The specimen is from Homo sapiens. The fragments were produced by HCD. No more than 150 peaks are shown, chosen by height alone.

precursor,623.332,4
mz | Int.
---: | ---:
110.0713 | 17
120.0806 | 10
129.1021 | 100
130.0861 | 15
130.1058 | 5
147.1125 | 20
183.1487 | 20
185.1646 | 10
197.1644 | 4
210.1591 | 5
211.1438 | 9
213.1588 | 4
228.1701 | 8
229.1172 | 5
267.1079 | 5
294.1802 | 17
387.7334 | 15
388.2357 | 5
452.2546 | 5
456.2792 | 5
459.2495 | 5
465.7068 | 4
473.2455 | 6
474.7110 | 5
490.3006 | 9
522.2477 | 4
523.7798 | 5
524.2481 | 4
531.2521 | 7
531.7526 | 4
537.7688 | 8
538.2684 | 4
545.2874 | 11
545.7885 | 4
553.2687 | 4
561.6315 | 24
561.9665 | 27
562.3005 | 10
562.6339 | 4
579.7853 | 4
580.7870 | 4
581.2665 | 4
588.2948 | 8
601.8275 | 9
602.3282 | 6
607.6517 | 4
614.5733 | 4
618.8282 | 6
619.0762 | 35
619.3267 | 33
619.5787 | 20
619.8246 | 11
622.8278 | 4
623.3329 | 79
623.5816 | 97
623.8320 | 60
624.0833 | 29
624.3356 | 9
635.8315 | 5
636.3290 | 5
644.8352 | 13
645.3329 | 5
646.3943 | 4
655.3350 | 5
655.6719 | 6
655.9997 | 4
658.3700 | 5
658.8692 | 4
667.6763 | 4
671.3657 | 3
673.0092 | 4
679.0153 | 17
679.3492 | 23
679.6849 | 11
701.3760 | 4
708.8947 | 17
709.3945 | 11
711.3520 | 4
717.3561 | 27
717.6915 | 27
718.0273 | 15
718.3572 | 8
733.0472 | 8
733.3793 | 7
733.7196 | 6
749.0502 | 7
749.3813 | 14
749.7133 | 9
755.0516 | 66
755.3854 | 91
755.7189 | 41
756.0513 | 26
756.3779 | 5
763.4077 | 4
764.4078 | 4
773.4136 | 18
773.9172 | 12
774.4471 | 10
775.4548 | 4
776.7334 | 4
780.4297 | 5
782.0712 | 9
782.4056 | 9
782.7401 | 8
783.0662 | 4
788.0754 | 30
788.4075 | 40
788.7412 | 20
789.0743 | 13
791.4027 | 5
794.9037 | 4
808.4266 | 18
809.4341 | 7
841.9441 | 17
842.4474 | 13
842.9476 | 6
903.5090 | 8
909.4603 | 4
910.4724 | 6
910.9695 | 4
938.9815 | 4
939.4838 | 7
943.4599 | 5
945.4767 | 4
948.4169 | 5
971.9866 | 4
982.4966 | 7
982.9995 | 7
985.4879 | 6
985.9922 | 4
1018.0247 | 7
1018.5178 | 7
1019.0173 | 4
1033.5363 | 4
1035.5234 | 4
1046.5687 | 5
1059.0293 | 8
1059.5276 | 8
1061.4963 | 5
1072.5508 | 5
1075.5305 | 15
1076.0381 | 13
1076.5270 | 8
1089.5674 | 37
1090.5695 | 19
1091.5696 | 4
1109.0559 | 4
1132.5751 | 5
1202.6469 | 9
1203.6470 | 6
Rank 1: KVLDASGHHETLIGEEQRPVFK (99%)
PTMs: none
Elemental formula: C110H176N32O34
Share of listed intensity explained: 86%
From protein: KICSTOR complex protein ITFG2 (ITFG2, Q969R8)
Location: 99-120
Organism: Homo sapiens
Precursor neutral mass: 2489.299 Da
Order taken from the database: G14-E15, Q17-R18, P19-V20
Matched peaks: Imm-H = 110.07, Imm-F = 120.08, y1-H2O = 129.10, y1-NH3 = 130.09, y1-H2O iso1 = 130.11, y1 = 147.11, internal-VL-CO = 185.16, b2-H2O = 210.16, b2-NH3 = 211.14, internal-VL = 213.16, b2 = 228.17, internal-LD = 229.12, internal-HE = 267.11, y2 = 294.18, y6^2 = 387.73, y6^2 iso1 = 388.24, y7^2 = 452.25, b4 = 456.28, b9^2 = 473.25, y4 = 490.30, b10^2 = 537.77, y19^4 = 538.27, y9^2 = 545.29, y9^2 iso1 = 545.79, y14^3 = 561.63, y14^3 iso1 = 561.97, y14^3 iso2 = 562.30, y14^3 iso3 = 562.63, b11^2 = 588.29, y10^2 = 601.83, y10^2 iso1 = 602.33, precursor-H2O^4 = 618.83, precursor-NH3^4 = 619.08, precursor-NH3^4 iso1 = 619.33, precursor-NH3^4 iso2 = 619.58, precursor-NH3^4 iso3 = 619.82, precursor^4 = 623.33, precursor^4 iso1 = 623.58, precursor^4 iso2 = 623.83, precursor^4 iso3 = 624.08, b12-H2O^2 = 635.83, b12-H2O^2 iso1 = 636.33, b12^2 = 644.84, b12^2 iso1 = 645.33, y17^3 = 655.34, y17^3 iso1 = 655.67, y11^2 = 658.37, y11^2 iso1 = 658.87, b18^3 = 667.68, b7 = 671.37, y18^3 = 679.02, y18^3 iso1 = 679.35, y18^3 iso2 = 679.68, b13^2 = 701.38, y12^2 = 708.89, y12^2 iso1 = 709.39, y19^3 = 717.36, y19^3 iso1 = 717.69, y19^3 iso2 = 718.03, y19^3 iso3 = 718.36, b20^3 = 733.05, b20^3 iso1 = 733.38, b20^3 iso2 = 733.72, y20^3 = 755.05, y20^3 iso1 = 755.39, y20^3 iso2 = 755.72, y20^3 iso3 = 756.05, y13-H2O^2 = 764.41, y13^2 = 773.41, y13^2 iso1 = 773.92, a8 = 780.43, b21^3 = 782.07, b21^3 iso1 = 782.41, b21^3 iso2 = 782.74, y21^3 = 788.08, y21^3 iso1 = 788.41, y21^3 iso2 = 788.74, y21^3 iso3 = 789.07, b8-NH3 = 791.40, b8 = 808.43, b8 iso1 = 809.43, y14^2 = 841.94, y14^2 iso1 = 842.45, y14^2 iso2 = 842.95, y7 = 903.51, y15^2 = 910.47, y15^2 iso1 = 910.97, y16^2 = 938.98, y16^2 iso1 = 939.48, y17^2 = 982.50, y17^2 iso1 = 983.00, y18^2 = 1018.02, y18^2 iso1 = 1018.52, y18^2 iso2 = 1019.02, y19^2 = 1075.53, y19^2 iso1 = 1076.04, y9 = 1089.57, y9 iso1 = 1090.57, y9 iso2 = 1091.57, y10 = 1202.65, y10 iso1 = 1203.65